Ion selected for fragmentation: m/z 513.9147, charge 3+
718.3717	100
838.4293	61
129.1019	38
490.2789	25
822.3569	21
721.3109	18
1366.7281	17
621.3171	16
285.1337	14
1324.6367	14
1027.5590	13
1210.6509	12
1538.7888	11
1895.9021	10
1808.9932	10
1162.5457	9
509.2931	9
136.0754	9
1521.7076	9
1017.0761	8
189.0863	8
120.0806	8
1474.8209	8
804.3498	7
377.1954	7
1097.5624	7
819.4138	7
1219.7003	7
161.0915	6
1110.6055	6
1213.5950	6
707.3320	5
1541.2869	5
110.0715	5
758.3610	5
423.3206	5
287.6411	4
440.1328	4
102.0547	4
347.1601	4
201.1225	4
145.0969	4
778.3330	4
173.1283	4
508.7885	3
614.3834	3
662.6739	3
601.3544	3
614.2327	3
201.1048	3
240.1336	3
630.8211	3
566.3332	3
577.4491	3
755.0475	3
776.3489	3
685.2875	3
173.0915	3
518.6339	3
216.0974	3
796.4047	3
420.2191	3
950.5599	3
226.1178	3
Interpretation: SQM[Oxidation]RMATPMLMRA [60%] / SQMRM[Oxidation]ATPMLMRA [35%]
Observed mass: 1538.722 Da
Fragment matches for the first candidate:
718.3717	100 "y6"
838.4293	61 "?"
129.1019	38 "?"
490.2789	25 "y4"
822.3569	21 "b7"
721.3109	18 "b6"
1366.7281	17 "?"
621.3171	16 "y5"
285.1337	14 "?"
1324.6367	14 "y11"
1027.5590	13 "?"
1210.6509	12 "?"
1538.7888	11 "?"
1895.9021	10 "?"
1808.9932	10 "?"
1162.5457	9 "?"
509.2931	9 "?"
136.0754	9 "?"
1521.7076	9 "?"
1017.0761	8 "?"
189.0863	8 "?"
120.0806	8 "?"
1474.8209	8 "?"
804.3498	7 "b7-H2O"
377.1954	7 "y3"
1097.5624	7 "?"
819.4138	7 "y7"
1219.7003	7 "?"
161.0915	6 "?"
1110.6055	6 "?"
1213.5950	6 "?"
707.3320	5 "?"
1541.2869	5 "?"
110.0715	5 "?"
758.3610	5 "b7-CH4SO"
423.3206	5 "?"
287.6411	4 "?"
440.1328	4 "?"
102.0547	4 "?"
347.1601	4 "?"
201.1225	4 "?"
145.0969	4 "?"
778.3330	4 "?"
173.1283	4 "?"
508.7885	3 "?"
614.3834	3 "?"
662.6739	3 "?"
601.3544	3 "?"
614.2327	3 "?"
201.1048	3 "?"
240.1336	3 "?"
630.8211	3 "?"
566.3332	3 "?"
577.4491	3 "?"
755.0475	3 "?"
776.3489	3 "?"
685.2875	3 "?"
173.0915	3 "?"
518.6339	3 "?"
216.0974	3 "b2"
796.4047	3 "?"
420.2191	3 "?"
950.5599	3 "?"
226.1178	3 "?"

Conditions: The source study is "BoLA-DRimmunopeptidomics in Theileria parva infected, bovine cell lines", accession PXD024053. The biological material was derived from Bos taurus. Immunopeptidomics of Theileria parva-infected bovine lymphocyte cell lines with defined BoLA genotypes, to identify parasite peptides presented by BoLA-I and BoLA-DR as candidate T-cell antigens. These runs hold BoLA-DR (ILA-21) eluted peptides from individual cell lines, split into pooled odd and even HPLC fractions. No protease digestion was performed before the peptides were measured.